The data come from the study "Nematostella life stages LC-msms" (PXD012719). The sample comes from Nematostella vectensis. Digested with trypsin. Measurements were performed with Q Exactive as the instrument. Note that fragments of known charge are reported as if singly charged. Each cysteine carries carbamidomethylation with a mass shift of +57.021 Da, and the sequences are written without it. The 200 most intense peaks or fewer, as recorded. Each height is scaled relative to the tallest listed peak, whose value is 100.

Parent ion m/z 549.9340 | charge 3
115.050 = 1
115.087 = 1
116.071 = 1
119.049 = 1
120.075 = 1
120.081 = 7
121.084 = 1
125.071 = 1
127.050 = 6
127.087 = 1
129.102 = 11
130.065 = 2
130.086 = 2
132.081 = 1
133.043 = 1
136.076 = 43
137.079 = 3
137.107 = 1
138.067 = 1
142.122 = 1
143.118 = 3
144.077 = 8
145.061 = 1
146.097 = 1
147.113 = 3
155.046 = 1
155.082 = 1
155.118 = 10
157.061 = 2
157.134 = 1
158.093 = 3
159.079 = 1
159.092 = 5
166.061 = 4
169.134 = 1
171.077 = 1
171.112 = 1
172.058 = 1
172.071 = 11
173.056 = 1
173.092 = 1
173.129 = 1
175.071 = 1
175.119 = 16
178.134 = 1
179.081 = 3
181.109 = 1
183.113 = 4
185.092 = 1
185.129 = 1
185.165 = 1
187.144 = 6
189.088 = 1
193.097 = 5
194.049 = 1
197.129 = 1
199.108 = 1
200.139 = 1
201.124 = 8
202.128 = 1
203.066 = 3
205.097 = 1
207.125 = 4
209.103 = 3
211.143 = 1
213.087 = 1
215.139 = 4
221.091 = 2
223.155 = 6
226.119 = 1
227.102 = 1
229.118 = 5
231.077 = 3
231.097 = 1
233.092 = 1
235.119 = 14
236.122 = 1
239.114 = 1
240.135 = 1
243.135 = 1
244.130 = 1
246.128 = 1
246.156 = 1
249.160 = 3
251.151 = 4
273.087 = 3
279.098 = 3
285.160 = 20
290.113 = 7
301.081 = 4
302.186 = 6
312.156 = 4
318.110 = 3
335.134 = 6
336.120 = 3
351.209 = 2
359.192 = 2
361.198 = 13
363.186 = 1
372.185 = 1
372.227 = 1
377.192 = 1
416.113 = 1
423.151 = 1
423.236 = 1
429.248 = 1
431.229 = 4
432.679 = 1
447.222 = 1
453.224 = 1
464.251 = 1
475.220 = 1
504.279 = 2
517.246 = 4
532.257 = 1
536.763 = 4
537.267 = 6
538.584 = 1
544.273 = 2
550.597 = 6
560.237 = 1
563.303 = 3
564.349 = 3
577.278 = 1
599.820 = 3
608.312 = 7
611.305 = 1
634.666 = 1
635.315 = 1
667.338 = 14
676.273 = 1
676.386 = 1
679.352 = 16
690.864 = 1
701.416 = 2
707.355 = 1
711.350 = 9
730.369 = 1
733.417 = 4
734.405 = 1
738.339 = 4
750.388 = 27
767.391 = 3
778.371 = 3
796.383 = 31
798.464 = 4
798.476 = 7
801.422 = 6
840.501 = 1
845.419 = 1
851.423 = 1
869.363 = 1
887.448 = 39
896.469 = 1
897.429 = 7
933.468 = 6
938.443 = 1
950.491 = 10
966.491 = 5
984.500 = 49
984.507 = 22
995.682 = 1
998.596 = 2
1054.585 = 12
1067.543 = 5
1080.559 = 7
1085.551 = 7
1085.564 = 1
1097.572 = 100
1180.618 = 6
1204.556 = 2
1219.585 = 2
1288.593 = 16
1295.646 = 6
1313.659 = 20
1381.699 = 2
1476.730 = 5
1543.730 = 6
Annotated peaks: 175.119 y1, 423.236 y3, 608.312 y5, 679.352 y6, 750.388 y7, 887.448 y8, 984.500 y9, 1085.551 y10, 599.820 y11^2, 1313.659 y12, 1476.730 y13, 172.071 b2, 335.134 b3, 158.093 y1-17, 966.491 y9-18, 1067.543 y10-18, 1180.618 y11-18, 1295.646 y12-18, 155.046 b2-17, 318.110 b3-17, 144.077 a2, 336.120 GYD internal, 377.192 PHAA internal, 120.081 F immonium, 136.076 Y immonium, 121.084 F immonium isotope, 137.079 Y immonium isotope
Top candidate: NGYDLTPHAAANFTR, probability 99%
Formula: C72H106N22O23 | Mass error: +0.0 ppm | Bond coverage: 11 of 14 | Species: Nematostella vectensis | Observed mass: 1646.780 Da